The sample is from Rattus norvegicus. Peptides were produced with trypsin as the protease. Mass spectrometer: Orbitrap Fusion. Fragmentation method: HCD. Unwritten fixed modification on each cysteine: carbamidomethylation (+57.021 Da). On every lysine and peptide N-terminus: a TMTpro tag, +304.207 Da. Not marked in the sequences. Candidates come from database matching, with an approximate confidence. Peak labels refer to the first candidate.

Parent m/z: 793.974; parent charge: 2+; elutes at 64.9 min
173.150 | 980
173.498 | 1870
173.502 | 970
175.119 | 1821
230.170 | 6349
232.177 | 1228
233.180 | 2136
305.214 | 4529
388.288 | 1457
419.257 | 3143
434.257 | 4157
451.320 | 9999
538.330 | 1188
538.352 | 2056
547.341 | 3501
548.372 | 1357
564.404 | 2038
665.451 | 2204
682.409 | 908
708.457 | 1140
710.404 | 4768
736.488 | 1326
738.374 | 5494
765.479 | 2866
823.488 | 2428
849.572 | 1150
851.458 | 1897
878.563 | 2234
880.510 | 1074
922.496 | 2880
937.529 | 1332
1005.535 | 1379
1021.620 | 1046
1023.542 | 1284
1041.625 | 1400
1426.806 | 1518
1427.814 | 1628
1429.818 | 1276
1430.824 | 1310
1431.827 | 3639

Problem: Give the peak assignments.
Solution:
451.320,y1
738.374,b4
305.214,tag ion
419.257,b1
922.496,b6
665.451,y3
564.404,y2
851.458,b5
1005.535,b7-H2O
736.488,y4
1023.542,b7
538.330,a2
849.572,y5
1021.620,y7

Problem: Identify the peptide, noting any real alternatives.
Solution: NFGDLATIK, 0.99